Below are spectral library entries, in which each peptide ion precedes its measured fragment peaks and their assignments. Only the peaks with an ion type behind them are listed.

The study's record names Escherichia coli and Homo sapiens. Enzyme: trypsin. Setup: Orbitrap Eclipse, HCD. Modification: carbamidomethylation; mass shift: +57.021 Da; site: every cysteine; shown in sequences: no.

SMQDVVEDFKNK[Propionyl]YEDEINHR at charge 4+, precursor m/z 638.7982
120.081(20) "immonium F"
136.076(19) "immonium Y"
175.119(28) "y1"
187.108(30) "internal DV-CO"
191.085(100) "a2"
201.123(15) "internal VE-CO"
215.103(22) "internal DV"
219.080(30) "b2"
229.118(21) "internal VE"
244.093(35) "internal QD"
312.178(13) "y2"
343.162(22) "internal QDV"
426.221(30) "y3"
539.305(22) "y4"
664.654(13) "y15+++"
668.348(26) "y5"
751.372(14) "y11++"
751.874(17) "y11++ isotope"
783.374(40) "y6"
824.906(29) "y12++"
882.421(26) "y13++"
882.922(33) "y13++ isotope"
912.416(40) "y7"
937.938(16) "y14-H2O++"
938.436(27) "y14-NH3++"
946.942(48) "y14++"
996.475(44) "y15++"
1046.010(11) "y16++"
1075.482(36) "y8"
1259.599(13) "y9"
1373.639(16) "y10"
Reliability: 85%
Could also be: SMQDVVEDFK[Propionyl]NKYEDEINHR [5%]

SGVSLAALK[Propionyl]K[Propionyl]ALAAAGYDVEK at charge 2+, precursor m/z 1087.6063
129.102(15) "y1-H2O"
147.112(17) "y1"
201.123(15) "internal SL"
244.128(19) "b3"
256.165(19) "internal K[Propionyl]A"
258.144(21) "y2-H2O"
272.159(13) "internal SLA"
276.154(22) "y2"
313.150(26) "b4-H2O"
331.161(16) "b4"
336.118(14) "internal GYD"
343.197(14) "internal SLAA"
369.249(39) "internal K[Propionyl]K[Propionyl]"
375.223(26) "y3"
407.155(16) "internal AGYD"
426.234(22) "b5-H2O"
440.286(35) "internal K[Propionyl]K[Propionyl]A"
490.250(30) "y4"
497.271(24) "b6-H2O"
515.282(18) "b6"
553.370(24) "internal ALK[Propionyl]K[Propionyl]"
568.308(34) "b7-H2O"
586.318(27) "b7"
653.313(18) "y5"
681.392(13) "b8-H2O"
699.403(21) "b8"
710.335(71) "y6"
781.372(68) "y7"
852.409(81) "y8"
865.514(13) "b9-H2O"
883.524(12) "b9"
923.446(81) "y9"
1036.530(63) "y10"
1067.644(14) "b10"
1107.566(100) "y11"
1138.681(14) "b11"
1291.688(82) "y12"
1475.811(57) "y13"
1476.812(58) "y13 isotope"
1588.892(36) "y14"
1659.930(38) "y15"
1730.964(18) "y16"
Reliability: 90%

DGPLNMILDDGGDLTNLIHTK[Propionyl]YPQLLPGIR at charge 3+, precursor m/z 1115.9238
136.075(17) "immonium Y"
175.119(27) "y1"
270.108(48) "b3"
325.187(55) "internal PLN"
442.277(49) "y4"
480.208(39) "b5-NH3"
497.233(24) "b5"
555.362(20) "y5"
611.249(47) "b6-NH3"
628.281(27) "b6"
724.333(30) "b7-NH3"
739.927(24) "y12++"
740.429(25) "y12++ isotope"
893.560(60) "y8"
1056.617(44) "y9"
1123.125(30) "y20-NH3++"
1131.630(46) "y20++"
1180.147(22) "y21-H2O++"
1189.150(68) "y21++"
1238.150(22) "y22-NH3++"
1240.731(41) "y10"
1246.666(40) "y22++"
1294.691(22) "y23-NH3++"
1303.209(35) "y23++"
1303.703(100) "y23++ isotope"
1341.794(54) "y11"
1351.241(22) "y24-NH3++"
1359.740(32) "y24++"
1478.847(99) "y12"
1591.927(24) "y13"
Reliability: 90%

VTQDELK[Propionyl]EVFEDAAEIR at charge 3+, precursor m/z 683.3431
120.080(49) "immonium F"
173.128(10) "a2"
175.118(19) "y1"
183.112(12) "b2-H2O"
201.123(17) "b2"
229.118(9) "internal EV"
249.123(11) "internal FE-CO"
277.118(12) "internal FE"
288.203(27) "y2"
311.171(9) "b3-H2O"
314.170(13) "internal K[Propionyl]E"
392.145(10) "internal FED"
417.245(16) "y3"
427.257(10) "internal ELK[Propionyl]"
435.732(12) "b7++"
488.282(23) "y4"
559.320(39) "y5"
573.252(12) "b5"
674.347(65) "y6"
686.335(17) "b6"
785.380(9) "y7-H2O"
803.389(64) "y7"
870.458(15) "b7"
950.457(100) "y8"
999.498(25) "b8"
1049.526(18) "y9"
1098.567(9) "b9"
1178.569(13) "y10"
Reliability: 90%